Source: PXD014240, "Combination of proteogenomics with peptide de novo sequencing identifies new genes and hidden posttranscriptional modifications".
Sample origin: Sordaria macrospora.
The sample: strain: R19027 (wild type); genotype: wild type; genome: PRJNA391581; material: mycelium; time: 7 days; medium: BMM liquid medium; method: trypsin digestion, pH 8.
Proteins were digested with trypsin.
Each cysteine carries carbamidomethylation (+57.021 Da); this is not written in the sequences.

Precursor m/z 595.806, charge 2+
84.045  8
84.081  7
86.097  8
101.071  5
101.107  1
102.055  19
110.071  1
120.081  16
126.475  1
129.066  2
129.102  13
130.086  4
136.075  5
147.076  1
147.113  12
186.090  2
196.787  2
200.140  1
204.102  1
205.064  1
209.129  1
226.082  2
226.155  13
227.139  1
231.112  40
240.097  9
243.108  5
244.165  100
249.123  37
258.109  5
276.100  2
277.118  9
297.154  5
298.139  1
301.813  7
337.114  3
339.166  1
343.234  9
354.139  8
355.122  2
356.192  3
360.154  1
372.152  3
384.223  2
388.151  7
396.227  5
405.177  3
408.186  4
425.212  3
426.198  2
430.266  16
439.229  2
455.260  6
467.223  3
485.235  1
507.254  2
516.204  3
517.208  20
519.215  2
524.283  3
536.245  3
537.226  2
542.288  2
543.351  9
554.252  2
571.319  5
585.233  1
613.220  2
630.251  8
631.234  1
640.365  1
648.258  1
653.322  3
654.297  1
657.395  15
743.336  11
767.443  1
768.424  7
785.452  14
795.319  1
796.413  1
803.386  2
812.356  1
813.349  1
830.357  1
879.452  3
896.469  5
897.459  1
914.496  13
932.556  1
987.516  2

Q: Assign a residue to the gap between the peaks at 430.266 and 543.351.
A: The difference is 113.085, which corresponds to leucine or isoleucine (L/I), residue mass 113.084.

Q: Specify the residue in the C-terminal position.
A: Lysine (K)

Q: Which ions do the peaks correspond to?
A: 84.045 (imm(E-H2O)) | 84.081 (imm(K-NH3)) | 86.097 (imm(L/I)) | 101.071 (imm(Q)) | 101.107 (imm(K)) | 102.055 (a1) | 120.081 (imm(F)) | 129.102 (y1-H2O) | 130.086 (y1-NH3) | 147.113 (y1) | 226.155 (y2-H2O) | 227.139 (y2-NH3) | 240.097 (internal EQ-H2O) | 243.108 (internal QN) | 244.165 (y2) | 249.123 (a2) | 258.109 (internal EQ) | 277.118 (b2) | 343.234 (y3) | 354.139 (internal EQN-H2O) | 356.192 (internal QNL) | 372.152 (internal EQN) | 384.223 (y7-H2O^2) | 388.151 (b3-H2O) | 405.177 (internal FEQ) | 430.266 (y4) | 485.235 (internal EQNL) | 516.204 (b4-H2O) | 543.351 (y5) | 630.251 (b5-H2O) | 631.234 (b5-NH3) | 640.365 (y6-NH3) | 648.258 (b5) | 657.395 (y6) | 743.336 (b6-H2O) | 767.443 (y7-H2O) | 768.424 (y7-NH3) | 785.452 (y7) | 897.459 (y8-NH3) | 914.496 (y8)

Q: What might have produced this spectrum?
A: EFEQNLSVPK
Estimated confidence: 99%

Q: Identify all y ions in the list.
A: y1, y2, y3, y4, y5, y6, y7 and y8.